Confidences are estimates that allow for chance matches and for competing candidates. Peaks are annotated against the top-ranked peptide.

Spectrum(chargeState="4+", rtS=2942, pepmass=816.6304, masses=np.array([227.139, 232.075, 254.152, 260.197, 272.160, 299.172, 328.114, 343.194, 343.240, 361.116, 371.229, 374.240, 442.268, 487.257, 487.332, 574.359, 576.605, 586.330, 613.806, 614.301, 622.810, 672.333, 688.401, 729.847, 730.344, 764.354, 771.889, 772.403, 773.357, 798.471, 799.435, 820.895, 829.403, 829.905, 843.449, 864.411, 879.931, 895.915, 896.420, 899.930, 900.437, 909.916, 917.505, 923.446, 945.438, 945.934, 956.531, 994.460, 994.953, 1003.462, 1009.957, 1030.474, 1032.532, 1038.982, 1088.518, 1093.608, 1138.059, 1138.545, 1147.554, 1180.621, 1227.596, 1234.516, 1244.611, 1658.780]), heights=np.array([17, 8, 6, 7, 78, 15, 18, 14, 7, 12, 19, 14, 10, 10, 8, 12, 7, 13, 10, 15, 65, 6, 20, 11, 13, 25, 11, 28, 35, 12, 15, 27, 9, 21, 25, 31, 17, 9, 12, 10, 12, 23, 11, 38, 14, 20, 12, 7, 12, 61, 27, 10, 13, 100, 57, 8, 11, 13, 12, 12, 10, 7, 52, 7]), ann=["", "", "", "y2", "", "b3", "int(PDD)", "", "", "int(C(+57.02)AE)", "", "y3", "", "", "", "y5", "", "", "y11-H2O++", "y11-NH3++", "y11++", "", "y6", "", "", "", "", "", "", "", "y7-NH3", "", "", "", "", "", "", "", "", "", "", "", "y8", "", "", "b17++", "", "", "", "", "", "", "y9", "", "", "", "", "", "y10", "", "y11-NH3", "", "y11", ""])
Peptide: AVQLN(-17.03)FHDGHLEDSIC(+57.02)AEPDDTQNSLNIK (0.30)
Observed mass: 3262.492 Da

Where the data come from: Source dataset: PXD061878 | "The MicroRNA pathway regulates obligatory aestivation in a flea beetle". Derived from Psylliodes chrysocephalus. Conditions of this sample: material: whole body, adult females (pool of 4). Protease: trypsin. Instrument used: Q Exactive. Fragmentation used: HCD.